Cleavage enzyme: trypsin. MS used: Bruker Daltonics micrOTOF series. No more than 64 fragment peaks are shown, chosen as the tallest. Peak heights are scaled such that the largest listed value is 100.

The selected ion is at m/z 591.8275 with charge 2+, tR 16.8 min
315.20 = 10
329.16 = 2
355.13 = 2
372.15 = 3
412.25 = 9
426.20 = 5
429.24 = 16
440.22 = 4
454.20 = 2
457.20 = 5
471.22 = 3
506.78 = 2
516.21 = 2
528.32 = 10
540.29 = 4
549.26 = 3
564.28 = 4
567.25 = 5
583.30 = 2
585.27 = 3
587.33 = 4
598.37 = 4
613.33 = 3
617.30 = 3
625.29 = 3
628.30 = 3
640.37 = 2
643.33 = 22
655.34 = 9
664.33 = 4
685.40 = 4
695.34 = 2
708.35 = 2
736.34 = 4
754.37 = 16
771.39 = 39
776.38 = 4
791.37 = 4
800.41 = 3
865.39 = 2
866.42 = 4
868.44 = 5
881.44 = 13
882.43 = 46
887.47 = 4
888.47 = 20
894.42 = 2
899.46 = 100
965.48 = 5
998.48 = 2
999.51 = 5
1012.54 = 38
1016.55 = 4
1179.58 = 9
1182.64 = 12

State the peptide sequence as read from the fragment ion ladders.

With a charge of 2+, the precursor at m/z 591.8275 amounts to 1181.640 Da as a neutral molecule.

From a start of water plus a proton (19.018), the y ions read from the C-terminal end:
y 315.20: +296.18 = a gap (residues unknown)
y 429.24: +114.04 = N
y 528.32: +99.08 = V
y 643.33: +115.01 = D
y 771.39: +128.06 = Q
y 899.46: +128.07 = Q
y 1012.54: +113.08 = L/I
Taking the last y ion from MH+ leaves 170.11 = L/I with the terminal +57.02

From the N-terminus, the b series, with one proton (1.007) as its origin:
b 412.25: +411.24 = a gap (residues unknown)
b 655.34: +243.09 = possibly D + Q, or E + N, or G + W
b 868.44: +213.10 = possibly N + V
Spacing between the final b ion and MH+ minus water: 296.20 = a gap (residues unknown)

From these steps alone: [Carbamidomethyl]-LLQQDVN<296.18>. L is written for L/I.

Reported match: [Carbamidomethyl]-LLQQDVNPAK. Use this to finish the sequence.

PAK weighs 296.185, for the gap of 296.18.
Calculated mass 1181.640 Da; observed 1181.640 Da.

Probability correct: 0.85
Fragment annotation:
y3 315.20
b3 412.25
y4 429.24
internal QDVN 457.20
y9++ 506.78
y5 528.32
precursor-NH3++ 583.30
y6 643.33
b5 655.34
y7-NH3 754.37
y7 771.39
b7 868.44
y8-H2O 881.44
y8-NH3 882.43
y8 899.46
y9 1012.54
precursor 1182.64